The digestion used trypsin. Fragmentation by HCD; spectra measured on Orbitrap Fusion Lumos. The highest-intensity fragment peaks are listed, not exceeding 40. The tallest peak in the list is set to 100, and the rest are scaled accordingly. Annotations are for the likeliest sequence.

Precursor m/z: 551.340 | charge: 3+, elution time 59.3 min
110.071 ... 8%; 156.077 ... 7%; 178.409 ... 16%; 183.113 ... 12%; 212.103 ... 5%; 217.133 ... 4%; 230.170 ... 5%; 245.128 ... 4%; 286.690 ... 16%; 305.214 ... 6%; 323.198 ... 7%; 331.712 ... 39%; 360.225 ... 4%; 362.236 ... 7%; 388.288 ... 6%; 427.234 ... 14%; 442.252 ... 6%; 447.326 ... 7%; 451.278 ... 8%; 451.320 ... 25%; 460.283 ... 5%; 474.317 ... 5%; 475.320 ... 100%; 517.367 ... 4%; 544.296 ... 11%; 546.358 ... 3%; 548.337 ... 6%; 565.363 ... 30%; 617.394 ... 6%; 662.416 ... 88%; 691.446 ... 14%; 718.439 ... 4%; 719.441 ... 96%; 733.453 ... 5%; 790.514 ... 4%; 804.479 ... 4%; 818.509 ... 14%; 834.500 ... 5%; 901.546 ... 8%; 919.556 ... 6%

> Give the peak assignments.
y1 +K[+304.2071] 451.32 | y2 +N 565.36 | y3 +P 662.42 | y3(2+) 331.71 | y4 +A 733.45 | y5 +T 834.50 | b1 +[+304.2071]-G 362.24 | b2 +L 475.32 | b4 +PF 719.44 | b5 +V 818.51 | b6 +T 919.56 | y2-NH3 548.34 | y3-NH3(2+) 323.20 | b6-H2O 901.55 | a2 447.33 | a4 691.45 | a5 790.51 | PN internal 212.10 | PF-CO internal 217.13 | PF internal 245.13 | cleaved tag 305.21

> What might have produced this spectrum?
[+304.2071]-GLPFVTAPNK[+304.2071]
Assignment confidence: high

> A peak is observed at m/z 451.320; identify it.
Ion y1 is the peak at m/z 451.320: the last residue (K), charge 1+.

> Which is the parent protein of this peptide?
Fumarate hydratase, mitochondrial (FH, P07954), residues 302 to 311.